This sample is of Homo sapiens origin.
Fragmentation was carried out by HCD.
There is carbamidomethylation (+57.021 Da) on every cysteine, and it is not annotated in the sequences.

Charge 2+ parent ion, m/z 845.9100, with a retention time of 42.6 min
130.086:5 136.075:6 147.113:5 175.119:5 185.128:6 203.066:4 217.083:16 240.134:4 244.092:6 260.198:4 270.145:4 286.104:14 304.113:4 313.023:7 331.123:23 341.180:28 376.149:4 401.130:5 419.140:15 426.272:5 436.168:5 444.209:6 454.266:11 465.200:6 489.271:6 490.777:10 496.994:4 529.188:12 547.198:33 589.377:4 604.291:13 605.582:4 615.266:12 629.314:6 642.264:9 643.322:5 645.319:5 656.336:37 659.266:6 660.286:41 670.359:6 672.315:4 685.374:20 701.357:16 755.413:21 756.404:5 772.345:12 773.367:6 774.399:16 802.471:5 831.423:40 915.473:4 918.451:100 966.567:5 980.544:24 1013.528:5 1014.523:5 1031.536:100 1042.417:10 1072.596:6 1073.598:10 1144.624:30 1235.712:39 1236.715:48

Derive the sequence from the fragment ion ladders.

The 2+ precursor at m/z 845.9100 corresponds to a neutral mass of 1689.805 Da.

y ladder as read from the C-terminus, with water plus a proton (19.018) as the base:
y1 147.113: +128.095 = K
y2 260.198: +113.085 = L/I
y4 489.271: +229.073 = possibly D + N (order not shown)
y5 604.291: +115.020 = D
y7 774.399: +170.108 = possibly A + V, or G + L/I (order not shown)
y8 831.423: +57.024 = G
y9 918.451: +87.028 = S
y10 1031.536: +113.085 = L/I
y11 1144.624: +113.088 = L/I
The whole peptide (MH+) lies 546.19 above the last y ion, matching an unassigned stretch

In the b series, reading runs from the N-terminus and begins at a proton (1.007):
b2 217.083: +216.076 = possibly D + T, or E + S (order not shown)
b3 304.113: +87.030 = S
b4 419.140: +115.027 = D
b5 547.198: +128.058 = Q
b6 660.286: +113.088 = L/I
b7 773.367: +113.081 = L/I

These steps get as far as {216.076}SDQLLSG{170.108}D{229.073}LK, leaving the gaps open. Leu and Ile weigh the same, so both are written L.

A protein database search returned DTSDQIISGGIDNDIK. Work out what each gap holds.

216.076 = DT (calculated 216.075)
170.108 = GI (calculated 170.106)
229.073 = ND (calculated 229.070)
Peptide mass: 1689.806 Da (calculated).

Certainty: 99%
Marked peaks:
- 130.09: y1-NH3
- 147.11: y1
- 203.07: internal-SD
- 217.08: b2
- 244.09: internal-DQ
- 260.20: y2
- 286.10: b3-H2O
- 304.11: b3
- 331.12: internal-SDQ
- 401.13: b4-H2O
- 419.14: b4
- 444.21: internal-SDQI
- 489.27: y4
- 529.19: b5-H2O
- 547.20: b5
- 604.29: y5
- 642.26: b6-H2O
- 660.29: b6
- 773.37: b7
- 774.40: y7
- 831.42: y8
- 918.45: y9
- 1013.53: y10-H2O
- 1014.52: y10-NH3
- 1031.54: y10
- 1144.62: y11